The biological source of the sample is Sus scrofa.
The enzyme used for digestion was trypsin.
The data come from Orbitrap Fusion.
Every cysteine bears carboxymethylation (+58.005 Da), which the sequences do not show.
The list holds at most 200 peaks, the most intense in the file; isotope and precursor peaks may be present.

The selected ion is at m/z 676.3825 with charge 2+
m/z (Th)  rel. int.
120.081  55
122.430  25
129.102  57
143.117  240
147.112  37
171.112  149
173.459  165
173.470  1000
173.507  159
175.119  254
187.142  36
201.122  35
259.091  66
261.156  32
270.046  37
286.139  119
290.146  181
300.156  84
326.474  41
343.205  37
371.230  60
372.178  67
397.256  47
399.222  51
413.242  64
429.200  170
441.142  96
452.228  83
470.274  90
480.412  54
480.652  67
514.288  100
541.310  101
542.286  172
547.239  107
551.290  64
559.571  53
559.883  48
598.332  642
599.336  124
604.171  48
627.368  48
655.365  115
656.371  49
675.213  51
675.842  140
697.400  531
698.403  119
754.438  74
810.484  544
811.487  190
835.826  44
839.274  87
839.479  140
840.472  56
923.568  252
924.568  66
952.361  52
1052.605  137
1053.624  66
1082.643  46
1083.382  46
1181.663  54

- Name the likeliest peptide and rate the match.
  GLEELLVGGSHLK - 0.99

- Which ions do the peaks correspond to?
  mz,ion
129.10,y1-H2O
143.12,a2
147.11,y1
171.11,b2
259.09,internal EE
300.16,b3
372.18,internal LEE
397.26,y3
429.20,b4
514.29,a5
541.31,y5
542.29,b5
598.33,y6
599.34,y6 iso1
627.37,a6
655.37,b6
656.37,b6 iso1
697.40,y7
698.40,y7 iso1
754.44,b7
810.48,y8
811.49,y8 iso1
923.57,y9
924.57,y9 iso1
1052.61,y10
1181.66,y11

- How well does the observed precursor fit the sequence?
  The calculated m/z is 676.3826, so the error is -0.2 ppm.

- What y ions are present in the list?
  y1, y3, y5, y6, y7, y8, y9, y10 and y11.

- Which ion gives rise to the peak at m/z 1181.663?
  m/z 1181.663 is labelled y11, which refers to the last 11 residues (EELLVGGSHLK), charge 1+.